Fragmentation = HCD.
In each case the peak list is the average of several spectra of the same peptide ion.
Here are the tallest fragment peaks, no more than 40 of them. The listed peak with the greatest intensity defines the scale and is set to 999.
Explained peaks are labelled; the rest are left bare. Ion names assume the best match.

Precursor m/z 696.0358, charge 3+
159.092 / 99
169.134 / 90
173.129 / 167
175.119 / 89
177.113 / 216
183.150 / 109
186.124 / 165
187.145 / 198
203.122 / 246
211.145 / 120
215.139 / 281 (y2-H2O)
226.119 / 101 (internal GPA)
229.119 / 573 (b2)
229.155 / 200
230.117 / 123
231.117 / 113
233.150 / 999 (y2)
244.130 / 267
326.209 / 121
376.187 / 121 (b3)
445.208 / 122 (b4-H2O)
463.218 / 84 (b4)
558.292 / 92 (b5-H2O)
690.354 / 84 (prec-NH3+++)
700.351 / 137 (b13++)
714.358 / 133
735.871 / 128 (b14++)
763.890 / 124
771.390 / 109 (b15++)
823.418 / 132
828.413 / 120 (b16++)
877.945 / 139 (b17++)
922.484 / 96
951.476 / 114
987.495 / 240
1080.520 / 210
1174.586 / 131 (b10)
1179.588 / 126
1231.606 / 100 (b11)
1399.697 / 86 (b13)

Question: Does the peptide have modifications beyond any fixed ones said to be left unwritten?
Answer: Negative.

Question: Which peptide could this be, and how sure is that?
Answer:
1. VEFSIEQGQRGPAAANVVTL (prob. 99%)